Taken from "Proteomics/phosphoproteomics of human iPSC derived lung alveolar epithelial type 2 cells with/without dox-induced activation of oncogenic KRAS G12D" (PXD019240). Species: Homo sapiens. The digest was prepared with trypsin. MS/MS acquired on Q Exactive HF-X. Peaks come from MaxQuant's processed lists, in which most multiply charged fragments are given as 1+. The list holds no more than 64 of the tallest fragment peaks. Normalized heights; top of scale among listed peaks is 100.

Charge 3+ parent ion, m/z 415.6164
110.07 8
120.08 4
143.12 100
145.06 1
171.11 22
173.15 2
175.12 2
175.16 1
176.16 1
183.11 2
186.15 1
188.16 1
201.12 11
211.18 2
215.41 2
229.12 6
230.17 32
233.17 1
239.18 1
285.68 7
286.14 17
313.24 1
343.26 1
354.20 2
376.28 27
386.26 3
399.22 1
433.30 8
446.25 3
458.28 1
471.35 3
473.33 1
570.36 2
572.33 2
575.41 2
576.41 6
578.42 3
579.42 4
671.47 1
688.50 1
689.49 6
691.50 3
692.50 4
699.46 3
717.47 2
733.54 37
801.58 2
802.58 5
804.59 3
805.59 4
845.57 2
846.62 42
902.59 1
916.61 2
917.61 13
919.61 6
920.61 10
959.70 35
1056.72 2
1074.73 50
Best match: GIDLLK(+229.16)K(+229.16) - uncertain, 45%; GLDLLK(+229.16)K(+229.16) - uncertain, 45%
Mass alone cannot separate the I and L versions.
Neutral mass: 1243.827 Da
What each peak is for the leading candidate: y1 +K(+229.16) (376.28); y2 +K(+229.16) (733.54); y3 +L (846.62); y4 +L (959.70); y5 +D (1074.73); b2 +GI (171.11); b3 +D (286.14); b4 +L (399.22); y5-H2O (1056.72); a2 (143.12); int. ID-CO (201.12); int. ID (229.12); int. LK(+229.16) (471.35); int. DLLK(+229.16) (699.46); intact tag (230.17)